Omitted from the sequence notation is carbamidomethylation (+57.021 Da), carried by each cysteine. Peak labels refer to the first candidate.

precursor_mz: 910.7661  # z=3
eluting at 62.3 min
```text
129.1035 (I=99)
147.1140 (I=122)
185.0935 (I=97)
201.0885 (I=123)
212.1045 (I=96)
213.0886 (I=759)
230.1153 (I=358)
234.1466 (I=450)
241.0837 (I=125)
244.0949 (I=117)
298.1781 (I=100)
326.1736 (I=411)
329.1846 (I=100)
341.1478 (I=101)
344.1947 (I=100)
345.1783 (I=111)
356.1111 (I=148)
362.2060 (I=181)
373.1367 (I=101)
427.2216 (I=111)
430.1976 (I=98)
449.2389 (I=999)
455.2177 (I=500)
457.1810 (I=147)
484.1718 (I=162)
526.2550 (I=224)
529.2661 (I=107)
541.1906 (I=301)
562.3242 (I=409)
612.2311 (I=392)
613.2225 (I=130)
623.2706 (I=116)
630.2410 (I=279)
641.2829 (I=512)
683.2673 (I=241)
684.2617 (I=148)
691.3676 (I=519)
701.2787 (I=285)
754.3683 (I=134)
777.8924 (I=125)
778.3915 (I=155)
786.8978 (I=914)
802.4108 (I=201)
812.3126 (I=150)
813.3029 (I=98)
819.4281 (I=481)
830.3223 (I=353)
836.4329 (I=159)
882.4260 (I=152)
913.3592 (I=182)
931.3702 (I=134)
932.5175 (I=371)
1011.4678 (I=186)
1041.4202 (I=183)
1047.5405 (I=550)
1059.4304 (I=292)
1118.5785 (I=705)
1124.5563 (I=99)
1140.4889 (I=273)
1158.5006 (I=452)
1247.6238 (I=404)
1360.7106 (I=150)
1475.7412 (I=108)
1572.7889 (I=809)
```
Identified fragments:
147.1140  y1+
234.1466  y2+
362.2060  y3+
449.2389  y4+
562.3242  y5+
691.3676  y6+
819.4281  y7+
932.5175  y8+
1047.5405  y9+
1118.5785  y10+
1247.6238  y11+
1360.7106  y12+
1475.7412  y13+
1572.7889  y14+
786.8978  y14++
836.4329  y15++
630.2410  b6+
701.2787  b7+
830.3223  b8+
931.3702  b9+
1059.4304  b10+
1158.5006  b11+
129.1035  y1-H2O+
344.1947  y3-H2O+
345.1783  y3-NH3+
777.8924  y14-H2O++
778.3915  y14-NH3++
241.0837  b2-H2O+
356.1111  b3-H2O+
484.1718  b4-H2O+
541.1906  b5-H2O+
612.2311  b6-H2O+
683.2673  b7-H2O+
812.3126  b8-H2O+
813.3029  b8-NH3+
913.3592  b9-H2O+
1041.4202  b10-H2O+
1140.4889  b11-H2O+
185.0935  internal PD-CO
201.0885  internal AE
212.1045  internal TQ-H2O
213.0886  internal PD
230.1153  internal TQ
244.0949  internal DQ
326.1736  internal PDL
329.1846  internal TQV
373.1367  internal EDQ
430.1976  internal AETQ
455.2177  internal PDLE
526.2550  internal PDLEA
641.2829  internal PDLEAD
Rank 1: EEDQGAAETQVPDLEADLQELSQSK
Match confidence: near certain
Modified residues: none | Formula: C112H180N30O49 | Calculated monoisotopic mass: 2729.2515 Da | Share of listed intensity explained: 90% | Backbone bonds with an ion: 19 of 24 | Protein match: X antigen family member 3 (XAGE3, Q8WTP9) | Organism: Homo sapiens | Residues the ladder does not order: E1-A6

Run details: The sample derives from Homo sapiens. The peptides result from digestion with trypsin. Ions fragmented via HCD.